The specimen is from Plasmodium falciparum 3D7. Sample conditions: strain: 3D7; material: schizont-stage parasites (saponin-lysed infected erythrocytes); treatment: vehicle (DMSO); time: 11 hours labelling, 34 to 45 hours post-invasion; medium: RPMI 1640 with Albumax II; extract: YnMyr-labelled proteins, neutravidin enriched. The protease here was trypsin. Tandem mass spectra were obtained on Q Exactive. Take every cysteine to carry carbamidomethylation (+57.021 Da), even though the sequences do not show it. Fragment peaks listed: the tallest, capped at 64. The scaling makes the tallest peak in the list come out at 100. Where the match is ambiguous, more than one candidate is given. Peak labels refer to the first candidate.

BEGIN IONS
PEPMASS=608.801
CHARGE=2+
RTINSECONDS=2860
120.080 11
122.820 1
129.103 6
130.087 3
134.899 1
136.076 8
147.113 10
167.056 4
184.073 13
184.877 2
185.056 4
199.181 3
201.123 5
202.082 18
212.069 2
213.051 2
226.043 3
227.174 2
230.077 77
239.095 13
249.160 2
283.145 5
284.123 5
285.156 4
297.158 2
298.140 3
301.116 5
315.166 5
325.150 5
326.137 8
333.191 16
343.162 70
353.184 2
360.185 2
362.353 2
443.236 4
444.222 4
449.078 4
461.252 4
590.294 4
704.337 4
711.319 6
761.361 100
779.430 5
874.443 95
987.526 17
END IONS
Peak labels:
- y1 +K, 147.113
- y2 +W, 333.191
- y3 +Q, 461.252
- y4 +E, 590.294
- y5 +N, 704.337
- y6 +G, 761.361
- y7 +L, 874.443
- y8 +I, 987.526
- b2 +ND, 230.077
- b3 +I, 343.162
- y1-H2O, 129.103
- y1-NH3, 130.087
- y3-NH3, 444.222
- b2-H2O, 212.069
- b2-NH3, 213.051
- b3-H2O, 325.150
- b3-NH3, 326.137
- a2, 202.082
- a3, 315.166
- internal IL-CO, 199.181
- internal IL, 227.174
- internal LGN, 285.156
- internal GNE, 301.116
Sequences that fit:
#1 NDILGNEQWK (prob. 0.99)
Matched intensity: 81%
Bond coverage: 8 of 9
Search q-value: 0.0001
Protein's organism: Plasmodium falciparum
Order taken from the database: N1-D2